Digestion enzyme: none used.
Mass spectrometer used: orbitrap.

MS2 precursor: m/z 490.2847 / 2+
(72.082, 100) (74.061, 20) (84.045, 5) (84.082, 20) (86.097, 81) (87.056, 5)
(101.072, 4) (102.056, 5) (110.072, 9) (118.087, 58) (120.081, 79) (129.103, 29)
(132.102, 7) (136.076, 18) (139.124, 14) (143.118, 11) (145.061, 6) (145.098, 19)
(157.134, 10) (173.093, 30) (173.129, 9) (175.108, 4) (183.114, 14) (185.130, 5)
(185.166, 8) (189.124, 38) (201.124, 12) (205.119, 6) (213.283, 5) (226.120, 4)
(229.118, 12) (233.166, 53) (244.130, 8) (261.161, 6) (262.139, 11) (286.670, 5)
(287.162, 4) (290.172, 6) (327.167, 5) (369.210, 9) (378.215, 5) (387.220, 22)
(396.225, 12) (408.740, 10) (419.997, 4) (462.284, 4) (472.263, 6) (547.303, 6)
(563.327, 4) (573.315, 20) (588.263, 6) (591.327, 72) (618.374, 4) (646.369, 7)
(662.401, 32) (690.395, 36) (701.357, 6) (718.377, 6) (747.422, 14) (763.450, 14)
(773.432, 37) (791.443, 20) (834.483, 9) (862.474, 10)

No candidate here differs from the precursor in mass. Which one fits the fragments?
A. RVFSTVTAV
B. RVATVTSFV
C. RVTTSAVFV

The peptide is RVFSTVTAV (A). b and y ions matched to peaks: 8 for A, 2 for B and 2 for C.

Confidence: 0.95
Ion assignments:
m/z 72.082: imm(V)
m/z 74.061: imm(T)
m/z 118.087: y1
m/z 120.081: imm(F)
m/z 145.098: int(TA-CO)
m/z 173.093: int(TA)
m/z 173.129: int(TV-CO)
m/z 183.114: int(TV-H2O)
m/z 189.124: y2
m/z 201.124: int(TV)
m/z 287.162: b5-H2O²⁺
m/z 290.172: y3
m/z 387.220: b7-H2O²⁺
m/z 396.225: b7²⁺
m/z 472.263: b4-H2O
m/z 573.315: b5-H2O
m/z 591.327: b5
m/z 662.401: a6
m/z 690.395: b6
m/z 763.450: a7
m/z 773.432: b7-H2O
m/z 791.443: b7
m/z 834.483: a8
m/z 862.474: b8